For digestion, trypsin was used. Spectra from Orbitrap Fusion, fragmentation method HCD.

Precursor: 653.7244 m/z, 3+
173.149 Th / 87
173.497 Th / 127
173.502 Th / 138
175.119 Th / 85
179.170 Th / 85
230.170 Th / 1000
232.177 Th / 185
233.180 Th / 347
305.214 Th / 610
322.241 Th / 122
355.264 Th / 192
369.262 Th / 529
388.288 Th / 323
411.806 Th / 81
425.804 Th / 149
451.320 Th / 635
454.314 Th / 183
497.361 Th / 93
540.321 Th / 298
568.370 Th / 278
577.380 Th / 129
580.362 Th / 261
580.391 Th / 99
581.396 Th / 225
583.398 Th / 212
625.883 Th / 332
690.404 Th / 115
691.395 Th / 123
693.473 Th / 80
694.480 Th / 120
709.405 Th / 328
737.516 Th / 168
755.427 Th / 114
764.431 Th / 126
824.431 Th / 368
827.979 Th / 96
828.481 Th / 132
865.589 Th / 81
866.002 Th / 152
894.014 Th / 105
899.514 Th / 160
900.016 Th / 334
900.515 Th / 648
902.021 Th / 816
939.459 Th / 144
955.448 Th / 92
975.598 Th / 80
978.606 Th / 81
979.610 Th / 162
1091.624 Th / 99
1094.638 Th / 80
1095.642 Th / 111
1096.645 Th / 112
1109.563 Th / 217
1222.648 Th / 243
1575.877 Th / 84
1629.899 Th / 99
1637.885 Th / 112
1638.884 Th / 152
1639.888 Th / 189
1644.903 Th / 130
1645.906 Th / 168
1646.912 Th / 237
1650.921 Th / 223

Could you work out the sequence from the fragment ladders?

Precursor at m/z 653.7244 and 3+, hence neutral mass 1958.151 Da.

y-ion series, C-terminus onward, starting at 19.018 (water plus a proton):
y1 451.320: +432.302 = K(+304.21)
y2 580.362: +129.042 = E
y3 709.405: +129.043 = E
y4 824.431: +115.026 = D
y5 939.459: +115.028 = D
y7 1109.563: +170.104 = a gap, perhaps A + V, or G + L/I
y8 1222.648: +113.085 = L/I
Going from the last y ion to the whole peptide (MH+): 736.51 = K(+304.21) with the terminal +304.21

So far the sequence reads (tmtpro)-K(tmtpro)L[gap 170.104]DDEEK(tmtpro), with masses in place of the unread parts. L is written for L/I.

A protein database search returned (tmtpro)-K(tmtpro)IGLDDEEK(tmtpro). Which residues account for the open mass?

170.104 = GL (calculated 170.106)
Calculated mass 1958.151 Da; observed 1958.151 Da.

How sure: 0.99
Peak identities: 451.320 [y1]; 580.362 [y2]; 709.405 [y3]; 824.431 [y4]; 939.459 [y5]; 1109.563 [y7]; 1222.648 [y8]; 737.516 [b1]; 369.262 [b1(2+)]; 425.804 [b2(2+)]; 454.314 [b3(2+)]; 568.370 [b5(2+)]; 625.883 [b6(2+)]; 690.404 [b7(2+)]; 691.395 [y3-H2O]; 305.214 [whole tag]